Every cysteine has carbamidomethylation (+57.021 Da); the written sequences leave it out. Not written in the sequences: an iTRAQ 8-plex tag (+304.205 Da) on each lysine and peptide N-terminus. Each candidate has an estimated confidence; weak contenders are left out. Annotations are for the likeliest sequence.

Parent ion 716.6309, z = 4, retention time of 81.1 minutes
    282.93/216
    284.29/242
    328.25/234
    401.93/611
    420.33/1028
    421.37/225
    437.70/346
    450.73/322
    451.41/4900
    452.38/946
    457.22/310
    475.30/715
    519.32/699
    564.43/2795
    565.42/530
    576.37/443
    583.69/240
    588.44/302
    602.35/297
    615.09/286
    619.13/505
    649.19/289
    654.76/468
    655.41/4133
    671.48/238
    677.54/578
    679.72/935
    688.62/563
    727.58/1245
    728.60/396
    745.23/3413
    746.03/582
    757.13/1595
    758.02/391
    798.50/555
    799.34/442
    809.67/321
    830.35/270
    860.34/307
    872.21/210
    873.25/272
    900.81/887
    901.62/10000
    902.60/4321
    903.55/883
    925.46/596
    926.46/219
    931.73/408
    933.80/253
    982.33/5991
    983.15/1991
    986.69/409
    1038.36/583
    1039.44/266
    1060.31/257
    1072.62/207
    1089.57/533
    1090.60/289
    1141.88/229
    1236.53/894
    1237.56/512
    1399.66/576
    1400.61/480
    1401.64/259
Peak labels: 451.41 y1 +K | 564.43 y2 +I | 282.93 y2++ | 727.58 y3 +Y | 931.73 y5 +GF | 745.23 y10++ | 809.67 y11++ +E | 933.80 y13++ +FT | 982.33 y14++ +P | 420.33 b1 +D | 519.32 b2 +V | 576.37 b3 +G | 901.62 b6 +EPV | 688.62 b10++ | 679.72 b10-H2O++ | 421.37 b1 isotope | 452.38 y1 isotope | 565.42 y2 isotope | 728.60 y3 isotope | 902.60 b6 isotope
Putative IDs: {"DVGEPVPFTEPPESFGFYIK": 0.99}
Modifications: only the fixed ones; Calculated monoisotopic mass: 2862.4941 Da; Error: +0.1 ppm; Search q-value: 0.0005; Source protein: Leucine-rich PPR motif-containing protein, mitochondrial (Lrpprc, Q5SGE0); Residues the ladder does not order: E4-V6, F8-T9, P11-F15, G16-F17

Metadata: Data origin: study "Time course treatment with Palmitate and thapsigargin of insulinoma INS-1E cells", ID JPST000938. organism=Rattus rattus. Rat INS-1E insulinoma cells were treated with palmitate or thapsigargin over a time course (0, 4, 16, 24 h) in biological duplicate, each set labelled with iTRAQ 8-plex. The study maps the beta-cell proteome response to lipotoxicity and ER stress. The sample: material: INS-1E insulinoma cells; strain: INS-1E. For digestion, trypsin was used. The mass spectrometer used was LTQ Orbitrap Velos, with CID as the fragmentation method. Low-resolution MS/MS; allow 0.5 m/z on fragment masses.